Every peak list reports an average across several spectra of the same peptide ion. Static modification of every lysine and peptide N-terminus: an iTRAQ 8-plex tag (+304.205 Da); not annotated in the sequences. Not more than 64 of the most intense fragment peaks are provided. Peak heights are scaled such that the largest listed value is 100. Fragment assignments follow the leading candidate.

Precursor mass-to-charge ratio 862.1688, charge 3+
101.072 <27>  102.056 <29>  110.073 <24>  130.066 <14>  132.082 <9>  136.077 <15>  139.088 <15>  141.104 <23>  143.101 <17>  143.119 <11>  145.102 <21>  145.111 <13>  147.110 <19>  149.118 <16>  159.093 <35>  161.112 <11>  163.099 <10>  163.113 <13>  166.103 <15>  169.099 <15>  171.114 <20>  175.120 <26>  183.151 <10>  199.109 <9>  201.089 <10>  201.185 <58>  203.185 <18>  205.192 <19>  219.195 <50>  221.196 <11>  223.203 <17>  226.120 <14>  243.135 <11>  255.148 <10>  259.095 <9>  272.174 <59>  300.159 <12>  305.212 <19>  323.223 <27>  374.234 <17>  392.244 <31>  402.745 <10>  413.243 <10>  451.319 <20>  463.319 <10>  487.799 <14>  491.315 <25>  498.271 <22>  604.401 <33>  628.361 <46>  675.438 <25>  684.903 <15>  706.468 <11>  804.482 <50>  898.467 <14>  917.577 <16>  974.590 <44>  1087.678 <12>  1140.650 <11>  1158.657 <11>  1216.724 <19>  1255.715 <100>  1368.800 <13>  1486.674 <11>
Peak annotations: [(175.12, "y1"), (272.17, "y2"), (498.27, "y4"), (1158.66, "y8"), (1255.72, "y9"), (628.36, "y9^2"), (1368.80, "y10"), (684.90, "y10^2"), (392.24, "b1"), (491.32, "b2"), (604.40, "b3"), (675.44, "b4"), (804.48, "b5"), (974.59, "b7"), (1087.68, "b8"), (1216.72, "b9"), (255.15, "y2-NH3"), (1140.65, "y8-H2O"), (463.32, "a2"), (143.12, "LG-CO internal"), (171.11, "LG internal"), (201.09, "AE internal"), (243.14, "EL internal"), (300.16, "ELG internal"), (413.24, "VLAE internal"), (102.06, "immonium E"), (305.21, "cleaved tag")]
Call: SVLAELGLELPGGNKPEPR - 0.99
Modifications: only the fixed ones
Calculated monoisotopic mass: 2583.4846 Da
Explained intensity: 51%
Bond coverage: 13 of 18
Species: Escherichia coli
Order not fixed by the main ion series: L6-G7, G12-K15, P16-E17

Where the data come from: Sample from Escherichia coli. Fragmentation was done with HCD.